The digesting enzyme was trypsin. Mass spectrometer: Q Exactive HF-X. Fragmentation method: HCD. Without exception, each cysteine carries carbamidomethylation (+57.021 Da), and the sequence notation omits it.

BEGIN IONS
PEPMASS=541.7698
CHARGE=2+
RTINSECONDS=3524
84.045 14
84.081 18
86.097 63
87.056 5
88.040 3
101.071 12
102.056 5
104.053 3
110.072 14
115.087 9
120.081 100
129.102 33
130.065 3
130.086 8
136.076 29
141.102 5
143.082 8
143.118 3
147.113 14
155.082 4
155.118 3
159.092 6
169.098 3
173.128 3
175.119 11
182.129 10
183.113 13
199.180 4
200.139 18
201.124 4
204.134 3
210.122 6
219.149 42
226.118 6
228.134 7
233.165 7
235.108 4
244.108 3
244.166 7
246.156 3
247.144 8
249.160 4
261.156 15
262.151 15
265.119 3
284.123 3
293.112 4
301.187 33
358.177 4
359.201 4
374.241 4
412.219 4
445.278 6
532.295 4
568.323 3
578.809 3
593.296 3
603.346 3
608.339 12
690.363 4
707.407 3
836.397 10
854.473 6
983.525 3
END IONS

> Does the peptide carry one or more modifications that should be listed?
No modifications to list.

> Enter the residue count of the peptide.
Peptide length = 9 residues.

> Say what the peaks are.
{"147.113": "y1 +K", "204.134": "y2 +G", "301.187": "y3 +P", "593.296": "y5 +YE", "836.397": "y7 +GW", "247.144": "b2 +FV", "129.102": "y1-H2O", "130.086": "y1-NH3", "412.219": "y4-H2O", "219.149": "a2", "284.123": "int(EPG)", "84.045": "imm. E-H2O", "84.081": "imm. K-NH3", "102.056": "imm. E", "120.081": "imm. F", "136.076": "imm. Y", "159.092": "imm. W"}

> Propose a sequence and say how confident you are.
{"FVGWYEPGK": 0.99}

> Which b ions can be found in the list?
b2.

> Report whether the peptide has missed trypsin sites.
It has none.

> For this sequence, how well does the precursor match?
Calculated m/z: 541.7689; error: +1.6 ppm.

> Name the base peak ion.
The peak at m/z 120.081 is assigned to imm. F, which represents the immonium ion of phenylalanine.